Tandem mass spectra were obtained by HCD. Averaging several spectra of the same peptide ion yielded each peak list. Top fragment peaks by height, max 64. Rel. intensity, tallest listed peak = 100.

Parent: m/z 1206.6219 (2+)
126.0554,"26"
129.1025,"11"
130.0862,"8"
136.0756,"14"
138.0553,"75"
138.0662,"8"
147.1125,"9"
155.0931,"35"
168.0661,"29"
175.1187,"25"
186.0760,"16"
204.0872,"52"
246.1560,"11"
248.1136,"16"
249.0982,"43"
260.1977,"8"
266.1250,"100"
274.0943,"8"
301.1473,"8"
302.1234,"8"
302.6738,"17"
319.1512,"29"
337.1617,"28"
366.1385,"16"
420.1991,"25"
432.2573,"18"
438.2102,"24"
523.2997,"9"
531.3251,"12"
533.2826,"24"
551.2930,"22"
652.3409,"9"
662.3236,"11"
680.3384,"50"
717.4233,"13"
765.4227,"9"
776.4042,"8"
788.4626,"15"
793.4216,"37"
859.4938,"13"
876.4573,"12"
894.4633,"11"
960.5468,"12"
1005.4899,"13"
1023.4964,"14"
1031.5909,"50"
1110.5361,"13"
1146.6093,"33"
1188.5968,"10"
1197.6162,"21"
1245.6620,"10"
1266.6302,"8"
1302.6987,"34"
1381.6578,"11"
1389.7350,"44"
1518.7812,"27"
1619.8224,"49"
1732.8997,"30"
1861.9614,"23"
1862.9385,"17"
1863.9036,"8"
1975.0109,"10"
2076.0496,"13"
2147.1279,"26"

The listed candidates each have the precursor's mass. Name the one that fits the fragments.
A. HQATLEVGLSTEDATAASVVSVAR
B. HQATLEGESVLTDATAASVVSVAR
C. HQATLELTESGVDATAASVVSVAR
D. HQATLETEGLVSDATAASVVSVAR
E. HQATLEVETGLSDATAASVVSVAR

Option C, HQATLELTESGVDATAASVVSVAR. b and y ions matched: 22 for A, 22 for B, 30 for C, 22 for D and 22 for E.

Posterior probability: 0.99
Annotated peaks: 175.12: y1 +R, 246.16: y2 +A, 432.26: y4 +SV, 531.33: y5 +V, 717.42: y7 +SV, 788.46: y8 +A, 859.49: y9 +A, 960.55: y10 +T, 1031.59: y11 +A, 1146.61: y12 +D, 1245.66: y13 +V, 1302.70: y14 +G, 1389.74: y15 +S, 1518.78: y16 +E, 1619.82: y17 +T, 1732.90: y18 +L, 1861.96: y19 +E, 1975.01: y20 +L, 2147.13: y22 +AT, 266.13: b2 +HQ, 337.16: b3 +A, 438.21: b4 +T, 551.29: b5 +L, 680.34: b6 +E, 793.42: b7 +L, 894.46: b8 +T, 1023.50: b9 +E, 1110.54: b10 +S, 1266.63: b12 +GV, 1381.66: b13 +D, 248.11: b2-H2O, 249.10: b2-NH3, 319.15: b3-H2O, 420.20: b4-H2O, 533.28: b5-H2O, 662.32: b6-H2O, 776.40: b7-NH3, 876.46: b8-H2O, 1005.49: b9-H2O, 1863.90: b19-H2O, 523.30: a5, 652.34: a6, 765.42: a7, 1197.62: prec-H2O^2, 301.15: int QAT, 1862.94: y19 M+1